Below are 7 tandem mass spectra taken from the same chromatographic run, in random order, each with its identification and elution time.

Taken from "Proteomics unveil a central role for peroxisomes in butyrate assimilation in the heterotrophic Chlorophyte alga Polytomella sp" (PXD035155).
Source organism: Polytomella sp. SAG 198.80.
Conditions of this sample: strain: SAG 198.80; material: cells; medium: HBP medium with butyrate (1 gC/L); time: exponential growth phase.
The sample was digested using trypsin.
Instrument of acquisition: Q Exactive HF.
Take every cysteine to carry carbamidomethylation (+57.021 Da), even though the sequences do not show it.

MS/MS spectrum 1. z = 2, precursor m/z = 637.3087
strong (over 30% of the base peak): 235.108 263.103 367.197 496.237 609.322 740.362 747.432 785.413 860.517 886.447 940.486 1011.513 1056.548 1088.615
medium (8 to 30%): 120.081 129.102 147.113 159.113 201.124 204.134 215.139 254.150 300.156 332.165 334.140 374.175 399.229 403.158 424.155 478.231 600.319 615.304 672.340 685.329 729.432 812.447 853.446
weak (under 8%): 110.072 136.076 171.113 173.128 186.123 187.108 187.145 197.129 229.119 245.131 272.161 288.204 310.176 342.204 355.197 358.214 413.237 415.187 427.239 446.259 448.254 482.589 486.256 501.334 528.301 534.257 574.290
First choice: DFASLMLEYGK
Confidence: firm, 99%
Fragment annotation: 235.108 a2, 1011.513 y9, 740.362 y6, 940.486 y8, 367.197 y3, 263.103 b2, 609.322 y5, 496.237 y4, 853.446 y7, 254.150 internal ASL-H2O, 120.081 immonium F, 478.231 y4-H2O, 201.124 internal SL, 374.175 internal MLE, 332.165 internal SLM, 204.134 y2, 147.113 y1, 403.158 b4-H2O, 334.140 b3, 129.102 y1-H2O, 187.108 y2-NH3, 534.257 b5, 245.131 internal LM, 136.076 immonium Y, 186.123 y2-H2O, 173.128 internal SL-CO, 272.161 internal ASL, 358.214 internal LML
Elution time: 49.3 minutes

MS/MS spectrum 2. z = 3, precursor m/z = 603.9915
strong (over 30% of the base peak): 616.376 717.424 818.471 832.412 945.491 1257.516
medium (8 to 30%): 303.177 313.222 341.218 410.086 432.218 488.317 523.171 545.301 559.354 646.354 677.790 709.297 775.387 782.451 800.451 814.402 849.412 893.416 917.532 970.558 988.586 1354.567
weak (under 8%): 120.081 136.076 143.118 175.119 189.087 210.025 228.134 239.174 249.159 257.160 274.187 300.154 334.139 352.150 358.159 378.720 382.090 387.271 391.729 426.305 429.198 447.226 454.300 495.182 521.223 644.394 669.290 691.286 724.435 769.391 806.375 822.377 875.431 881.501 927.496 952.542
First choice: TSYLEDIAVTTGATLVR
Confidence: firm, 99%
Fragment annotation: 818.471 y8, 616.376 y6, 717.424 y7, 917.532 y9, 559.354 y5, 709.297 b6, 488.317 y4, 893.416 b8, 988.586 y10, 800.451 y8-H2O, 970.558 y10-H2O, 358.159 internal LED, 691.286 b6-H2O, 136.076 immonium Y, 334.139 b3-H2O, 175.119 y1, 521.223 internal YLED, 429.198 internal EDIA, 822.377 b7, 352.150 b3, 387.271 y3, 447.226 b4-H2O, 257.160 y2-NH3, 274.187 y2, 189.087 b2, 300.154 internal DIA
Elution time: 51.4 minutes

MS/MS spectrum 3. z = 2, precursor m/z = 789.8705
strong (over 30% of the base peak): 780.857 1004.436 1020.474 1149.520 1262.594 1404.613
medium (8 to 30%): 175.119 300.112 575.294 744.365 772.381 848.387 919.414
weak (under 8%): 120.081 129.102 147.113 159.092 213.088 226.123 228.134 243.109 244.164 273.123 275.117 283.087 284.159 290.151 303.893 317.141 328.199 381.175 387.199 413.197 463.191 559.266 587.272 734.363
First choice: CRLETASGEWVDR
Confidence: firm, 99%
Fragment annotation: 1404.613 b12, 1262.594 y11, 1004.436 b9, 1020.474 y9, 780.857 parent-H2O(2+), 1149.520 y10, 575.294 y4, 919.414 y8, 848.387 y7, 175.119 y1, 300.112 b2-NH3, 559.266 b4, 413.197 b3-NH3, 317.141 b2, 159.092 immonium W, 381.175 y6(2+), 273.123 y2-NH3, 290.151 y2
Elution time: 15.1 minutes

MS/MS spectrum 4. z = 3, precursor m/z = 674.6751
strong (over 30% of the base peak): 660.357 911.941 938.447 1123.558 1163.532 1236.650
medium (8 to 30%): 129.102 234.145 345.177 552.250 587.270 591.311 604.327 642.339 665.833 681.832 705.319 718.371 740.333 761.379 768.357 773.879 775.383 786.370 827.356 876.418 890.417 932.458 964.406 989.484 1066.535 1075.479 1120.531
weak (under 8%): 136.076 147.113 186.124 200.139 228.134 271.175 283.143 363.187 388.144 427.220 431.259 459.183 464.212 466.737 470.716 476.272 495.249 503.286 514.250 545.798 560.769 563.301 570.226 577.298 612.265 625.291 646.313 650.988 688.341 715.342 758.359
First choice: AKANSDAQLGKYDPSIESK
Confidence: firm, 99%
Fragment annotation: 660.357 y6, 1123.558 y10, 1236.650 y11, 938.447 y8, 911.941 y17(2+), 775.383 y7, 129.102 y1-H2O, 876.418 y16(2+), 1066.535 y9, 718.371 y13(2+), 587.270 b6, 234.145 y2, 681.832 b13(2+), 786.370 b8, 642.339 y6-H2O, 345.177 y3-H2O, 768.357 b8-H2O, 773.879 b15(2+), 758.359 y7-NH3, 363.187 y3, 427.220 internal PSIE, 200.139 b2, 464.212 internal GKYD, 563.301 y5, 388.144 internal ANSD, 147.113 y1, 514.250 internal PSIES, 271.175 b3, 136.076 immonium Y, 186.124 internal GK, 476.272 y4
Elution time: 12.2 minutes

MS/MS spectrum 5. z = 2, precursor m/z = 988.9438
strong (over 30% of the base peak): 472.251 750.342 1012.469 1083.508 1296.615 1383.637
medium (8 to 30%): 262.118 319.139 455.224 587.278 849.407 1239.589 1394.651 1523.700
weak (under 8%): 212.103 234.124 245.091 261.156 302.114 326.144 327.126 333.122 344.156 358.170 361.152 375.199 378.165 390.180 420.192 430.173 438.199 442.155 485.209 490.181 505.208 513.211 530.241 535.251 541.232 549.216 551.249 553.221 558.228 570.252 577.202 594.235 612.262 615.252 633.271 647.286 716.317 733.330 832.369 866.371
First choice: NFGAGM(ox)SGGVAYVYDPNNK
Confidence: firm, 99%
Fragment annotation: 472.251 y4, 1083.508 y9, 1296.615 y12, 1012.469 y8, 750.342 y6, 1383.637 y13, 849.407 y7, 587.278 y5, 1239.589 y11, 455.224 y4-NH3, 319.139 b3, 262.118 b2, 234.124 a2, 570.252 y5-NH3, 261.156 y2, 326.144 internal PNN, 375.199 y3, 430.173 b5-NH3, 577.202 b6-NH3, 594.235 b6, 358.170 y3-NH3, 390.180 b4, 212.103 internal PN, 541.232 internal YVYD, 302.114 b3-NH3, 333.122 internal GAGM(ox), 245.091 b2-NH3, 378.165 internal VYD
Elution time: 25.0 minutes

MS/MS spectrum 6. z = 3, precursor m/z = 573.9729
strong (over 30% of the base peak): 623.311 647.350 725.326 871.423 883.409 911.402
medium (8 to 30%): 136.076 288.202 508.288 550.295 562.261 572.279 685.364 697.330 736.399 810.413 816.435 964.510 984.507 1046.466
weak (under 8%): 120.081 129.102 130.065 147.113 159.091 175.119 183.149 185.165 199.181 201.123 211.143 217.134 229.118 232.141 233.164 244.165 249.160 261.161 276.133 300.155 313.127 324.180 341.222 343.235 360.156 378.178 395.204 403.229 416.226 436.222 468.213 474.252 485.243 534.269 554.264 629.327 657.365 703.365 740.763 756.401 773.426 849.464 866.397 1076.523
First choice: RAQESLADLLDLYGR
Confidence: firm, 99%
Fragment annotation: 871.423 b8, 623.311 y5, 736.399 y6, 685.364 b6, 508.288 y4, 984.507 b9, 572.279 b5, 964.510 y8, 136.076 immonium Y, 756.401 b7, 657.365 a6, 554.264 b5-H2O, 175.119 y1, 395.204 y3, 485.243 b4, 201.123 internal SL, 378.178 y3-NH3, 232.141 y2, 229.118 internal DL, 300.155 internal LAD
Elution time: 47.7 minutes

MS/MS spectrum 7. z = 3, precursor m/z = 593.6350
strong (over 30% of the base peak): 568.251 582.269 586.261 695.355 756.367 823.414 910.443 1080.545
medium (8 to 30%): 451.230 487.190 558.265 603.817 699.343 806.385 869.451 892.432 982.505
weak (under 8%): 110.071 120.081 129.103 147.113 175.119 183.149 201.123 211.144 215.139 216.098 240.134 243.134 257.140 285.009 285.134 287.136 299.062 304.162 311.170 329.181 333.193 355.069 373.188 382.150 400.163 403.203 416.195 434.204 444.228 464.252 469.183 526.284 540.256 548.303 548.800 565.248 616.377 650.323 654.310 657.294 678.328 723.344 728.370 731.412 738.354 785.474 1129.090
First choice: HFDSVIGLSQLMFER
Confidence: firm, 99%
Fragment annotation: 910.443 y7, 695.355 y5, 756.367 b7, 582.269 y4, 586.261 b5, 1080.545 y9, 823.414 y6, 568.251 b5-H2O, 806.385 y6-NH3, 558.265 a5, 451.230 y3, 892.432 y7-H2O, 869.451 b8, 699.343 b6, 487.190 b4, 285.134 b2, 728.370 a7, 738.354 b7-H2O, 175.119 y1, 400.163 b3, 434.204 y3-NH3, 120.081 immonium F, 469.183 b4-H2O, 216.098 internal SQ, 678.328 y5-NH3, 257.140 a2, 403.203 y6-H2O(2+), 565.248 y4-NH3, 110.071 immonium H, 329.181 internal LSQ, 382.150 b3-H2O, 201.123 internal LS, 304.162 y2, 311.170 internal LSQ-H2O, 373.188 internal QLM, 287.136 y2-NH3
Elution time: 51.7 minutes